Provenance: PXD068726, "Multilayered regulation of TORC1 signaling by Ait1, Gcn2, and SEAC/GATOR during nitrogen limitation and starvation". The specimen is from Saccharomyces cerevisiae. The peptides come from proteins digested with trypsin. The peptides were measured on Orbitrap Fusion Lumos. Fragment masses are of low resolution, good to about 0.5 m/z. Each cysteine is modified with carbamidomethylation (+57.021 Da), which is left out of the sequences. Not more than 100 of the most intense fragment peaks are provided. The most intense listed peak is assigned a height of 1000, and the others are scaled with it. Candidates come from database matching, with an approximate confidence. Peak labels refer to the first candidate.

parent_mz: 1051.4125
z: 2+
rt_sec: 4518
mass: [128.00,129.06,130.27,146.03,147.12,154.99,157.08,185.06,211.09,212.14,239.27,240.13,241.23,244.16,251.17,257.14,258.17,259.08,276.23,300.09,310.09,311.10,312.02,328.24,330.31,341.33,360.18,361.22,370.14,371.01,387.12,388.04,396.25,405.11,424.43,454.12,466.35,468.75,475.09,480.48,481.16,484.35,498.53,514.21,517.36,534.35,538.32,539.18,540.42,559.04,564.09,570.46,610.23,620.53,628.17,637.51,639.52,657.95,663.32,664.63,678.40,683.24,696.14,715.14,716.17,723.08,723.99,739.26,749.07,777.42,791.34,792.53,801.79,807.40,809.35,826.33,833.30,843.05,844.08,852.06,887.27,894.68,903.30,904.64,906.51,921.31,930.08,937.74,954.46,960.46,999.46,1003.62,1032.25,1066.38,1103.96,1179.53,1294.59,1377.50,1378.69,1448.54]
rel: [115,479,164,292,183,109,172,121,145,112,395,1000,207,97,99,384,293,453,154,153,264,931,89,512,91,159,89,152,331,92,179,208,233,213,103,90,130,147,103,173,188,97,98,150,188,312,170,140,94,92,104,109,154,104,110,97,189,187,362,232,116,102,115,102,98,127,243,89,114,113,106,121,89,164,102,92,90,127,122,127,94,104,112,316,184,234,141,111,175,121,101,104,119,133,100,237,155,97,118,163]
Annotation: [(276.23, "y2 +EK"), (405.11, "y3 +E"), (534.35, "y4 +E"), (663.32, "y5 +E"), (792.53, "y6 +E"), (921.31, "y7 +E"), (1179.53, "y9 +EE"), (257.14, "b2 +QQ"), (328.24, "b3 +A"), (129.06, "y1-H2O"), (1377.50, "y11-H3PO4"), (1448.54, "y12-H3PO4"), (239.27, "b2-H2O"), (240.13, "b2-NH3"), (310.09, "b3-H2O"), (311.10, "b3-NH3"), (538.32, "b5-H2O"), (610.23, "b6-NH3"), (777.42, "b7-NH3"), (954.46, "b9-H3PO4"), (300.09, "a3")]
Match: QQAIDAS[Phospho]EEEEEEEEEK
Confidence: almost certain, 99%
Other contenders: none in contention
Chemical formula: C80H125N20O44P
Calculated monoisotopic mass: 2100.7896 Da
Error: +9.9 ppm
Matched intensity: 37%
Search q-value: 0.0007
Species: Saccharomyces cerevisiae
Measured neutral mass: 2100.810 Da